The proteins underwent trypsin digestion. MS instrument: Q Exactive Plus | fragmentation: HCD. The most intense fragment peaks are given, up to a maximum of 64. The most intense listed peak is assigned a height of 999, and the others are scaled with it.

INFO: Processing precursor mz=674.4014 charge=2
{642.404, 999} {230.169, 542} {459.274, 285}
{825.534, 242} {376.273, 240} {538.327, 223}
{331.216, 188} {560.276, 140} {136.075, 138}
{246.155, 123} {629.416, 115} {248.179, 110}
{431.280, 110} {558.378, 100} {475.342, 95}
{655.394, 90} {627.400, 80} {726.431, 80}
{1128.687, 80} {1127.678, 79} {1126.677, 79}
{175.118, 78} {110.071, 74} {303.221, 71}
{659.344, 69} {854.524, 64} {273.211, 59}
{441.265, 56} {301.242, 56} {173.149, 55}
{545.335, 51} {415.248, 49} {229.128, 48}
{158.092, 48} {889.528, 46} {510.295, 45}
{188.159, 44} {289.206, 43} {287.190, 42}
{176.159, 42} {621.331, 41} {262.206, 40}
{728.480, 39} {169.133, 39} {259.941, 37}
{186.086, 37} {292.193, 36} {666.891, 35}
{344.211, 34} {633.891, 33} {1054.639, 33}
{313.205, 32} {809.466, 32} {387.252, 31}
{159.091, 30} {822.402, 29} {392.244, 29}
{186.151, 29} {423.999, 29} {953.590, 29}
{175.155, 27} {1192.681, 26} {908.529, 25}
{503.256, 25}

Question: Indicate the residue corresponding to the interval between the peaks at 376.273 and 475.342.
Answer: Here the gap is 99.069, a match for valine (V) with its residue mass of 99.068.

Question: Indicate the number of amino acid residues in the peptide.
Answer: The peptide is 8 residues long.

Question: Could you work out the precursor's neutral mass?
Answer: The value is 1346.788 Da, the product of (m/z − 1.00728) and 2.

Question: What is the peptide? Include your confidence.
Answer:
1. (tmt)-TQPVAM(ox)VK(tmt): 99%

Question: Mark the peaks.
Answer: cleaved tag = 230.169; a1 = 303.221; b1 = 331.216; y1 = 376.273; a2 = 431.280; b2-H2O = 441.265; b2 = 459.274; y2 = 475.342; y3-CH4SO = 558.378; a4 = 627.400; y4-CH4SO = 629.416; prec-CH4SO^2+ = 642.404; b4 = 655.394; b5 = 726.431; y5-CH4SO = 728.480; b6-CH4SO = 809.466; y6-CH4SO = 825.534; y6 = 889.528; b7-CH4SO = 908.529; y7-CH4SO = 953.590